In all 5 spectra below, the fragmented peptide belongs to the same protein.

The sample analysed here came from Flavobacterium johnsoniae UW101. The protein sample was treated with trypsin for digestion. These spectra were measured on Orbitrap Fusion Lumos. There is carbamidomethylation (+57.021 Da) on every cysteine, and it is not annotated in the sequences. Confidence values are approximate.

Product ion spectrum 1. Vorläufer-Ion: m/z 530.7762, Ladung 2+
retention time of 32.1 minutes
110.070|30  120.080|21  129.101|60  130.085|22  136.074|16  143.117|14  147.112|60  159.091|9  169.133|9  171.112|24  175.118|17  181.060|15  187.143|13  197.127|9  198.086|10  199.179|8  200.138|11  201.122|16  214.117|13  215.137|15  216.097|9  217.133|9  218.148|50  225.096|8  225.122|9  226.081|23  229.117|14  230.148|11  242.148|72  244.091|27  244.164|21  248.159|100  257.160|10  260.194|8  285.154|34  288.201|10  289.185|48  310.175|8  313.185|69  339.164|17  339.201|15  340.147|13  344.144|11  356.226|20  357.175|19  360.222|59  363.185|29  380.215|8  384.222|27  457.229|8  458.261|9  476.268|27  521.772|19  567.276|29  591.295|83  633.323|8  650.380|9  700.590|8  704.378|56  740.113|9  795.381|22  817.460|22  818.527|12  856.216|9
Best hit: QDLIDIDTK
Estimated confidence: 99%
Assigned peaks: y1 = 147.11, y2 = 248.16, y3 = 363.19, y4 = 476.27, y5 = 591.30, y6 = 704.38, y7 = 817.46, b2 = 244.09, b3 = 357.18, y1-H2O = 129.10, y1-NH3 = 130.09, y2-H2O = 230.15, y4-H2O = 458.26, b2-H2O = 226.08, b3-H2O = 339.16, b3-NH3 = 340.15, b5-H2O = 567.28, b7-H2O = 795.38, a2 = 216.10, precursor-H2O^2+ = 521.77, int DL-CO = 201.12, int DL = 229.12, int DID = 344.14, int DLID = 457.23

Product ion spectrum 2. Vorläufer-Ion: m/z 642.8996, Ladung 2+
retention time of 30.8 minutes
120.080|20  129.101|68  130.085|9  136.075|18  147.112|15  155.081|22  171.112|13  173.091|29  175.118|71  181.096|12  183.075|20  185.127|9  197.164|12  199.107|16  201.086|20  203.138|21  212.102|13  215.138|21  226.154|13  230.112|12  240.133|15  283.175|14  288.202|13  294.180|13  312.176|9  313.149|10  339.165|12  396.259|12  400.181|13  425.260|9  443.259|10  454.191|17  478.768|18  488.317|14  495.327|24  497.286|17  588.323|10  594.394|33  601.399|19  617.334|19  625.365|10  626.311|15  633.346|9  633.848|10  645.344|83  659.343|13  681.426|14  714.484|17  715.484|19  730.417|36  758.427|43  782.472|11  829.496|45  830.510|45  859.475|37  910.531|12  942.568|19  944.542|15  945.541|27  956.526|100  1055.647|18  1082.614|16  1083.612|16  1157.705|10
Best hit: KTLLVLGGSLGAR
Estimated confidence: 99%
Assigned peaks: y1 = 175.12, y7 = 617.33, y8 = 730.42, y10 = 942.57, y11 = 1055.65

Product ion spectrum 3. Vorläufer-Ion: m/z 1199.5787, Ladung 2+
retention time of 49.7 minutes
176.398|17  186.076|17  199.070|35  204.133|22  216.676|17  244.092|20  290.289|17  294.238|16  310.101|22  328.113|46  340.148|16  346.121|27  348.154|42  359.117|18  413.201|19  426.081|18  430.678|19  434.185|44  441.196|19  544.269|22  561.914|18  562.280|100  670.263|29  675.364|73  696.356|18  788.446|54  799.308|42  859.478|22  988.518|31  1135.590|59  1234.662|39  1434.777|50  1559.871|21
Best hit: ESELDNEFSIVFEALLKDDGK
Estimated confidence: 99%
Assigned peaks: y2 = 204.13, y4 = 434.19, y5 = 562.28, y6 = 675.36, y7 = 788.45, y8 = 859.48, y9 = 988.52, y10 = 1135.59, y11 = 1234.66, y13 = 1434.78, b3 = 346.12, y5-H2O = 544.27, b2-H2O = 199.07, b3-H2O = 328.11, b4-H2O = 441.20, b6-H2O = 670.26, b7-H2O = 799.31, int NE = 244.09, int FEA = 348.15, int DNE = 359.12

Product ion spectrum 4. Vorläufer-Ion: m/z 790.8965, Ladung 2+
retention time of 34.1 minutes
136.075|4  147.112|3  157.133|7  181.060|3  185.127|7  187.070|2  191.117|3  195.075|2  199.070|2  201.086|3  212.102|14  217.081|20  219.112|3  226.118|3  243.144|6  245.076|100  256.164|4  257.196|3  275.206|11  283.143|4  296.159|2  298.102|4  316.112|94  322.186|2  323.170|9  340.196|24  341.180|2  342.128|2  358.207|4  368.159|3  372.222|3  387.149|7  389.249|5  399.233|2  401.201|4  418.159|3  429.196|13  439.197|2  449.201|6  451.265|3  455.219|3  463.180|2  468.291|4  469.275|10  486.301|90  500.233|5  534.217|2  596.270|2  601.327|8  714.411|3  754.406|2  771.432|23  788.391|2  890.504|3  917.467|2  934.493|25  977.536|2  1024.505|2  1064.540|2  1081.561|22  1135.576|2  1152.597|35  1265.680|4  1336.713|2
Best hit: DEAIAFYGLDPNKK
Estimated confidence: 99%
Assigned peaks: y1 = 147.11, y2 = 275.21, y3 = 389.25, y4 = 486.30, y5 = 601.33, y6 = 714.41, y7 = 771.43, y8 = 934.49, y9 = 1081.56, y10 = 1152.60, y11 = 1265.68, y12 = 1336.71, b2 = 245.08, b3 = 316.11, b4 = 429.20, b5 = 500.23, y2-H2O = 257.20, y3-NH3 = 372.22, y4-H2O = 468.29, y4-NH3 = 469.28, y7-NH3 = 754.41, y8-NH3 = 917.47, y9-NH3 = 1064.54, y10-NH3 = 1135.58, b3-H2O = 298.10, a2 = 217.08, a4 = 401.20, int AI-CO = 157.13, int AI = 185.13, int AF-CO = 191.12, int EA = 201.09, int PN = 212.10, int AF = 219.11, int NK = 243.14, int AIA = 256.16, int PNK = 340.20, int FYG = 368.16, int AFYG = 439.20, int YGLD = 449.20, int DPNK = 455.22, imm(Y) = 136.08

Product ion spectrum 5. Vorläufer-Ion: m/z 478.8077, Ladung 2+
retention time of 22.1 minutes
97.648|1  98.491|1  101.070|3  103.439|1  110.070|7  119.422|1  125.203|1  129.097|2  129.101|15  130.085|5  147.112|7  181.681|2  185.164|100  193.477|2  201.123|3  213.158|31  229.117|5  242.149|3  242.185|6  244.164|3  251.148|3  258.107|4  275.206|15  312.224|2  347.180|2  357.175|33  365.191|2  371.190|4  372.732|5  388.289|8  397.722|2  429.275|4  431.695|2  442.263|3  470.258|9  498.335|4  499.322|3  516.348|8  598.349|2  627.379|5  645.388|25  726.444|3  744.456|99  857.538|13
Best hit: VIVEQIKK
Estimated confidence: 99%
Assigned peaks: y1 = 147.11, y2 = 275.21, y3 = 388.29, y4 = 516.35, y5 = 645.39, y6 = 744.46, y6^2+ = 372.73, y7 = 857.54, y7^2+ = 429.28, b2 = 213.16, b3 = 312.22, y1-H2O = 129.10, y1-NH3 = 130.09, y4-H2O = 498.34, y4-NH3 = 499.32, y5-H2O = 627.38, y6-H2O = 726.44, a2 = 185.16, int VE-CO = 201.12, int VE = 229.12, int QI = 242.15, int IK = 242.19, int EQ = 258.11, int VEQ = 357.18, int EQI = 371.19, int IVEQ = 470.26, imm(Q) = 101.07

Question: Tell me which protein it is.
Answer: UDP-N-acetylglucosamine--N-acetylmuramyl-(pentapeptide) pyrophosphoryl-undecaprenol N-acetylglucosamine transferase (murG, A5FIY3).

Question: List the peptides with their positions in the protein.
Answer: QDLIDIDTK (169-177), DEAIAFYGLDPNKK (179-192), KTLLVLGGSLGAR (192-204), ESELDNEFSIVFEALLKDDGK (313-333), VIVEQIKK (352-359).

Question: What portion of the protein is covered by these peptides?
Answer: 64 of 361 residues covered (18%).